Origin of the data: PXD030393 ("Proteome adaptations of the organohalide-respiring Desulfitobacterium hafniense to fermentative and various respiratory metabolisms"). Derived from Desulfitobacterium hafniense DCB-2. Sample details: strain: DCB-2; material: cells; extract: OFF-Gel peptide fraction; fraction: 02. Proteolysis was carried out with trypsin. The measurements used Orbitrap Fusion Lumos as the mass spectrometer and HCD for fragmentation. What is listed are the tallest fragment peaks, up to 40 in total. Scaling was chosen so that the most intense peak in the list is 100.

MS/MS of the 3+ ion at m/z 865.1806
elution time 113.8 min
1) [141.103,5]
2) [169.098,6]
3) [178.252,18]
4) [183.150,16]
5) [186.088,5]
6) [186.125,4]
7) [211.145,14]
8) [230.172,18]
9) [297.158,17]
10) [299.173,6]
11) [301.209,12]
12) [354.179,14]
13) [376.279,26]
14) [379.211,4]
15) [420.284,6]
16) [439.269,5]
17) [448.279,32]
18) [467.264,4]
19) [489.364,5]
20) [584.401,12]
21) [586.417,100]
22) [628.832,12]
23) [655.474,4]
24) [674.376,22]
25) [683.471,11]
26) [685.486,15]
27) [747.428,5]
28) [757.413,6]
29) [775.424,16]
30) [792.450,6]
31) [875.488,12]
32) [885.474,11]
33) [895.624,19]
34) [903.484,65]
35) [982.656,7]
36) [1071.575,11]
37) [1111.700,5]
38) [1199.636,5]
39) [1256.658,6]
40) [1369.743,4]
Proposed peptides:
1) [+229.1629]-AFPETQPAQGLIESPIVPIK[+229.1629], 99%
Modified residues: a TMT 6/10/11-plex tag on the N-terminus and a TMT 6/10/11-plex tag on K20; Molecular formula: C115[13C]8H199N25[15N]2O33; Calculated monoisotopic mass: 2592.4933 Da; Share of listed intensity explained: 87%; Bond coverage: 16 of 19; Measured neutral mass: 2592.520 Da; Order not shown by the fragments: P3-E4, P7-A8, P15-I16
Fragment assignments:
141.103: int(PA-CO)
169.098: int(PA)
183.150: int(PI-CO)
186.088: int(QG)
211.145: int(PI)
230.172: intact tag
297.158: int(QPA)
299.173: int(QGL)
301.209: b(1)
354.179: int(PAQG)
376.279: y(1)
420.284: a(2)
448.279: b(2)
467.264: int(PAQGL)
489.364: y(2)
586.417: y(3)
674.376: b(4)
685.486: y(4)
747.428: a(5)
757.413: b(5)-H2O
775.424: b(5)
875.488: a(6)
885.474: b(6)-H2O
895.624: y(6)
903.484: b(6)
982.656: y(7)
1071.575: b(8)
1111.700: y(8)
1199.636: b(9)
1256.658: b(10)
1369.743: b(11)